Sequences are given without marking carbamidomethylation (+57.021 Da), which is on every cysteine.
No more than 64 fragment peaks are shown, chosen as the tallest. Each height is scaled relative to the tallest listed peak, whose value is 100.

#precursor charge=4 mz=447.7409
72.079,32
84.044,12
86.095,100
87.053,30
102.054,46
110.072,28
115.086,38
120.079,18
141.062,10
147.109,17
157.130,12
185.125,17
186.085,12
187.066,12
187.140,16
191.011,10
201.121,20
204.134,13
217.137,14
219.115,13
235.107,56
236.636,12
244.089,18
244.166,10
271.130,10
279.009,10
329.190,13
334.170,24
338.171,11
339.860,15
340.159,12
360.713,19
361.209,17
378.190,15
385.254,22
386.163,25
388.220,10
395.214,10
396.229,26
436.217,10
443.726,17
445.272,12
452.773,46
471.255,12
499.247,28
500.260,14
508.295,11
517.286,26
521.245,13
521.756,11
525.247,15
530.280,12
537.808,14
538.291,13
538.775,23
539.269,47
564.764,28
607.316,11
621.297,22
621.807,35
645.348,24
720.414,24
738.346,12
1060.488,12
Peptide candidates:
1) AAQDIANAELAPTHPIR (confidence 0.90)
Modified residues: none | Chemical formula: C77H126N24O25 | Error: +1.1 ppm | Cleavages seen: 7 of 16 | From protein: 14-3-3-like protein (L484_012741, W9R7X5) | Stretches of unproven order: A1-D4, A6-A8, P12-H14, P15-R17
Peaks accounted for: 84.044 (E-H2O immonium), 86.095 (L/I immonium), 102.054 (E immonium), 110.072 (H immonium), 115.086 (a2), 360.713 (y6^2), 385.254 (y3), 386.163 (b4), 396.229 (y7^2), 452.773 (y8^2), 471.255 (a5), 499.247 (b5), 508.295 (y9-H2O^2), 517.286 (y9^2), 645.348 (y12^2), 720.414 (y6), 738.346 (b8-NH3)

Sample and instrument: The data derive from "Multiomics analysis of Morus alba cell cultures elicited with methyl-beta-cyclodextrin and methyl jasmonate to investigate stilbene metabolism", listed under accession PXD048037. This sample is of Morus alba origin. Conditions of this sample: material: suspension culture cells; extract: total protein, phenol extraction, tryptic digest. Digest: trypsin. Recorded with CID fragmentation (instrument: 6550 iFunnel Q-TOF LC/MS).